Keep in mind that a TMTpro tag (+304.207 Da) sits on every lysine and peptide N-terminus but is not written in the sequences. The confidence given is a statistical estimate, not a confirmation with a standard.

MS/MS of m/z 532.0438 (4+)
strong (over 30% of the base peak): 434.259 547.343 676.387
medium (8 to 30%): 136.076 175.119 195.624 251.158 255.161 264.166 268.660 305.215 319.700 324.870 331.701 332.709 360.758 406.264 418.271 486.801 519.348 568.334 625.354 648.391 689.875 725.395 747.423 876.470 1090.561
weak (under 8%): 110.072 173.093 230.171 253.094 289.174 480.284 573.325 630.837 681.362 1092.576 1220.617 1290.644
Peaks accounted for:
m/z 110.072: Imm-H
m/z 136.076: Imm-Y
m/z 175.119: y1
m/z 253.094: HD internal
m/z 305.215: intact tag
m/z 324.870: y5³⁺
m/z 360.758: y3²⁺
m/z 406.264: a1
m/z 418.271: y4²⁺
m/z 434.259: b1
m/z 486.801: y5²⁺
m/z 519.348: a2
m/z 547.343: b2
m/z 568.334: y6²⁺
m/z 625.354: y7²⁺
m/z 648.391: a3
m/z 676.387: b3
m/z 681.362: y8-NH3²⁺
m/z 689.875: y8²⁺
m/z 725.395: y9²⁺
m/z 747.423: b4
m/z 876.470: b5
m/z 1290.644: b8
Leading candidate: ELEAENYHDIKR
Posterior probability: 99%
Mods: only the fixed ones; Chemical formula: C81[13C]14H151N21[15N]4O29; Mass error: +0.0 ppm; Intensity explained: 73%; Bond coverage: 10 of 11; Taxon: Mus musculus; Order not shown by the fragments: I10-K11

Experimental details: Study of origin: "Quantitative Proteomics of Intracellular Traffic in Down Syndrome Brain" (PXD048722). The specimen is from Mus musculus. The study asks whether chronic fluoxetine treatment in young adulthood changes the synaptic proteome of the cerebral cortex in the Ts65Dn Down syndrome mouse model compared with euploid littermates. Male trisomic and euploid mice received fluoxetine or water from 28 to 88 days of age (4 per group), and synaptic fractions were compared by multiplexed quantitative proteomics. Sample conditions: strain: Ts65Dn x B6C3F1 offspring; material: cerebral cortex synaptic fraction; extract: Triton-insoluble synaptic fraction. Protease for the digest: trypsin. Data acquired on Orbitrap Fusion.